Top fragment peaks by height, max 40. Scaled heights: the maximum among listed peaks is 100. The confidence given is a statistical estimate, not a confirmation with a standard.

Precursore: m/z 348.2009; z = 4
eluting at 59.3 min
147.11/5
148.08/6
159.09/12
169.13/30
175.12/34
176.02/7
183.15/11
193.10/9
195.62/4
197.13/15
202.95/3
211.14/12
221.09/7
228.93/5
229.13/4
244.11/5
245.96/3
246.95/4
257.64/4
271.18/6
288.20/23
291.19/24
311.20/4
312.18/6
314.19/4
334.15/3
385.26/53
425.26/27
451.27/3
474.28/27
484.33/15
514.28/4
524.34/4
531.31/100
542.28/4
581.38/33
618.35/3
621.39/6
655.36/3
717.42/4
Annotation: 175.12 = y1 +R; 312.18 = y2 +H; 425.26 = y3 +L; 621.39 = y5 +PV; 311.20 = y5++; 542.28 = b5; 655.36 = b6 +I; 514.28 = a5
Top candidate: FGHSLINPVLHR (almost certain)
Modified residues: none; Calculated mass: 1388.7677 Da; Error: +4.9 ppm; Bond coverage: 6 of 11; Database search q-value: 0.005

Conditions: Species of origin: Bombyx mori. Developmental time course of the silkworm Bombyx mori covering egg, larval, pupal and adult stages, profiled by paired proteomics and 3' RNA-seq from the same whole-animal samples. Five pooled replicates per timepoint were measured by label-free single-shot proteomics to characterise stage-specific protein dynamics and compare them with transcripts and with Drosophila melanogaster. Recorded for this sample: material: whole animal; time: pupa, day 3 post-pupation; stage: pupa. Protease for the digest: trypsin. MS/MS on Orbitrap Exploris 480, fragmentation by HCD.